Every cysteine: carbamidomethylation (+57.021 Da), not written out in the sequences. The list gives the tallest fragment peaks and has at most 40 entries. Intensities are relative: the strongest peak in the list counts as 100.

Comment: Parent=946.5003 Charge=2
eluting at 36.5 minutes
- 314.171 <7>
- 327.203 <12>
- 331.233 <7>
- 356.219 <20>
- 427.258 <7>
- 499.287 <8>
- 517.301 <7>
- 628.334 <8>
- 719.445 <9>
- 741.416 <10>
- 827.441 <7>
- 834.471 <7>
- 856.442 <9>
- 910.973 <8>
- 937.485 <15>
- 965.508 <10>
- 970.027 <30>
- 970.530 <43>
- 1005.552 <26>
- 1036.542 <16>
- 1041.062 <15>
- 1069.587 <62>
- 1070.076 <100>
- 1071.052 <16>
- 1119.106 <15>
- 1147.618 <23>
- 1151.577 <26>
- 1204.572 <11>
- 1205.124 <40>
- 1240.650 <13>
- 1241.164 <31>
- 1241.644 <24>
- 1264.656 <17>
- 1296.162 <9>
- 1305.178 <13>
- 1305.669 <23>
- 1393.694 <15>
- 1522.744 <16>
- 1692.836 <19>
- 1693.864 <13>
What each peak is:
331.23,y3 +LAK
719.45,y6 +FLQ
834.47,y7 +D
965.51,y8 +M
1036.54,y9 +A
1151.58,y10 +D
1264.66,y11 +L
1393.69,y12 +E
1522.74,y13 +E
1692.84,y15 +GL
910.97,y16^2 +K
499.29,b5
628.33,b6 +E
741.42,b7 +L
856.44,b8 +D
937.49,prec-H2O^2
Peptide call: AKGLEELDAMDFLQLAK
Chance of being right: 90%
Next best: -
Chemical formula: C84H138N20O27S | Error: +5.3 ppm | Share of listed intensity explained: 26% | Cleavages seen: 11 of 16 | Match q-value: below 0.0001 | Taxon: Myxococcus xanthus | Measured neutral mass: 1890.986 Da | Stretches of unproven order: G3-L4, F12-Q14, L15-K17

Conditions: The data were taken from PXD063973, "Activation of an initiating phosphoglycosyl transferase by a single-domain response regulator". The material is from Myxococcus xanthus DK 1622. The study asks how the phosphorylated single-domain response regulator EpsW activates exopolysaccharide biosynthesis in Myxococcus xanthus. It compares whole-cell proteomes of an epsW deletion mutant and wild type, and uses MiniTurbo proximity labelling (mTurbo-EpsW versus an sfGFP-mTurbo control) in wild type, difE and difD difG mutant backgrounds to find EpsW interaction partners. Sample conditions: strain: DK1622 background; material: cells. The protease used was trypsin. MS2 spectra: HCD, acquired on Orbitrap Exploris 480.